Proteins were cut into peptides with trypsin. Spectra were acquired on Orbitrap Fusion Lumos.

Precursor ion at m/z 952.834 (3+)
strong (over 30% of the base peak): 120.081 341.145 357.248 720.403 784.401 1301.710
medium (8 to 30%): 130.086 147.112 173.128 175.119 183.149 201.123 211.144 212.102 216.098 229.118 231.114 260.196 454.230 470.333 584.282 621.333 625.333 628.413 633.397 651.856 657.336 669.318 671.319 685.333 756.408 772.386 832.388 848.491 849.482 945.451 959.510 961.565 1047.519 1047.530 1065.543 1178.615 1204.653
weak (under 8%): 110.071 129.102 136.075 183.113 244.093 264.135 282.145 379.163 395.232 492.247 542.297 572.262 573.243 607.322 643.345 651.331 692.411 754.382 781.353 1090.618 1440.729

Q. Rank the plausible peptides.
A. ISSLM[Oxidation]HVPPSLFTEPNEISQYLPIK
Est. probability: 99%

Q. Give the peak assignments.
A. y1 +K at 147.11, y2 +I at 260.20, y3 +P at 357.25, y4 +L at 470.33, y5 +Y at 633.40, y7 +SQ at 848.49, y8 +I at 961.57, y9 +E at 1090.62, y10 +N at 1204.65, y11 +P at 1301.71, b2 +IS at 201.12, b6 at 685.33, b7 +V at 784.40, b10 +PPS at 1065.54, b11 +L at 1178.62, y1-H2O at 129.10, y1-NH3 at 130.09, b2-H2O at 183.11, b6-CH4SO at 621.33, b7-CH4SO at 720.40, b10-H2O at 1047.53, a2 at 173.13, a6 at 657.34, a7 at 756.41, LP-CO internal at 183.15, LP internal at 211.14, PN internal at 212.10, SQ internal at 216.10, NE internal at 244.09, PPS-H2O internal at 264.14, PPS internal at 282.15, EPN internal at 341.15, SQY internal at 379.16, PNEI internal at 454.23, ISQY internal at 492.25, PPSLF internal at 542.30, PPSLFT internal at 643.35, PNEISQ internal at 669.32, immonium H at 110.07, immonium F at 120.08, immonium Y at 136.08

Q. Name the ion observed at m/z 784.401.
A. m/z 784.401 is due to b7, that is, the first 7 residues (ISSLMHV), charge 1+.

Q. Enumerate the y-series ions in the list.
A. y1, y2, y3, y4, y5, y7, y8, y9, y10 and y11.

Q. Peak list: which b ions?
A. b2, b6, b7, b10 and b11.

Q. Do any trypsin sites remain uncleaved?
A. No site was missed.